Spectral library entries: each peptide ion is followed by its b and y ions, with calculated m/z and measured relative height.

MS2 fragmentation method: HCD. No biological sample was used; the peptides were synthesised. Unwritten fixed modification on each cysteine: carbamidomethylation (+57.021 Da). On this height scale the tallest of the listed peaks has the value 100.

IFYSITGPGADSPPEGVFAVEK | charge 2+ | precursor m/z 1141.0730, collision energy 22
276.155=40 "y2"
446.261=20 "y4"
511.255=20 "b4"
593.329=40 "y5"
725.387=40 "b6"
782.408=20 "b7"
829.407=20 "y17++"
885.949=20 "y18++"
929.465=20 "y19++"
1007.520=20 "b10"
1010.997=40 "y20++"
1072.567=80 "y10"
1122.547=60 "b11"
1159.599=40 "y11"
1209.579=40 "b12"
1274.626=40 "y12"
1499.738=100 "y15"
1556.759=100 "y16"
1657.807=80 "y17"

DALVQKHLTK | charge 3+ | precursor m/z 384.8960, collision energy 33
147.113=61 "y1"
187.071=93 "b2"
248.160=71 "y2"
249.655=7 "y4++"
300.155=18 "b3"
361.245=46 "y3"
377.732=21 "y6++"
427.266=100 "y7++"
483.808=39 "y8++"
498.303=89 "y4"
519.327=7 "y9++"
626.398=86 "y5"
754.457=75 "y6"
853.525=25 "y7"

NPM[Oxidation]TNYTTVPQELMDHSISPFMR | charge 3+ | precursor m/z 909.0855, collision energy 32
175.119=8 "y1"
212.103=7 "b2"
359.138=7 "b3"
460.186=8 "b4"
487.747=9 "y8++"
545.261=5 "y9++"
550.281=16 "y4"
574.229=3 "b5"
637.313=18 "y5"
731.844=3 "y12++"
737.292=4 "b6"
750.397=12 "y6"
795.874=3 "y13++"
837.429=22 "y7"
844.400=100 "y14++"
893.934=9 "y15++"
944.458=8 "y16++"
974.488=29 "y8"
994.982=12 "y17++"
1089.515=13 "y9"
1133.535=6 "y19++"
1184.059=4 "y20++"
1220.555=14 "y10"
1333.639=10 "y11"
1462.682=6 "y12"
1687.793=35 "y14"

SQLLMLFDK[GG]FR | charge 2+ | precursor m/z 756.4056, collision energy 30
175.119=8 "y1"
216.098=100 "b2"
322.187=7 "y2"
329.182=83 "b3"
442.266=20 "b4"
535.776=2 "y7++"
564.325=17 "y3"
573.307=9 "b5"
592.318=2 "y8++"
648.860=2 "y9++"
679.352=24 "y4"
686.391=3 "b6"
826.421=61 "y5"
939.505=67 "y6"
1070.545=88 "y7"
1183.629=47 "y8"
1296.713=22 "y9"

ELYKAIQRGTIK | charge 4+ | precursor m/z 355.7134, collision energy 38
147.113=100 "y1"
243.134=6 "b2"
260.197=12 "y2"
287.687=4 "y5++"
351.716=16 "y6++"
408.259=17 "y7++"
418.266=5 "y4"
443.777=19 "y8++"
507.825=10 "y9++"
702.426=33 "y6"
815.510=14 "y7"
886.547=24 "y8"

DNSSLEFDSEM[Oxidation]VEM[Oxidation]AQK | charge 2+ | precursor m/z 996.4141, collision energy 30
147.113=17 "y1"
230.077=47 "b2"
275.171=13 "y2"
317.109=25 "b3"
346.208=19 "y3"
404.141=21 "b4"
493.244=41 "y4"
499.220=43 "y8++"
517.225=14 "b5"
622.286=45 "y5"
646.268=20 "b6"
721.355=28 "y6"
868.390=33 "y7"
997.433=24 "y8"
1084.465=52 "y9"
1199.492=78 "y10"
1346.560=100 "y11"
1475.603=47 "y12"
1588.687=14 "y13"
1675.719=4 "y14"

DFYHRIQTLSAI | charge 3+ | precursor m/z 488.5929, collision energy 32
132.102=100 "y1"
203.139=16 "y2"
263.103=17 "b2"
360.167=4 "b5++"
416.709=2 "b6++"
426.166=1 "b3"
480.738=54 "b7++"
531.262=78 "b8++"
563.225=5 "b4"
587.804=28 "b9++"
631.320=39 "b10++"
666.838=7 "b11++"
719.326=10 "b5"
832.410=7 "b6"
960.469=7 "b7"
1061.516=5 "b8"

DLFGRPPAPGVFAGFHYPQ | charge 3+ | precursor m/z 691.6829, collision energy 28
147.076=43 "y1"
229.118=48 "b2"
244.129=32 "y2"
343.685=3 "b6++"
376.187=9 "b3"
407.193=14 "y3"
427.730=2 "b8++"
476.256=4 "b9++"
483.727=7 "y8++"
504.767=5 "b10++"
544.251=7 "y4"
554.301=14 "b11++"
589.309=9 "b5"
610.298=21 "y11++"
627.835=10 "b12++"
663.354=8 "b13++"
686.362=6 "b6"
691.864=26 "b14++"
742.870=3 "y14++"
748.341=24 "y6"
819.378=26 "y7"
820.920=4 "y15++"
833.928=5 "b16++"
849.431=44 "y16++"
854.452=51 "b8"
915.460=10 "b17++"
922.965=100 "y17++"
966.447=23 "y8"
1008.526=19 "b10"
1107.595=26 "b11"
1219.589=4 "y11"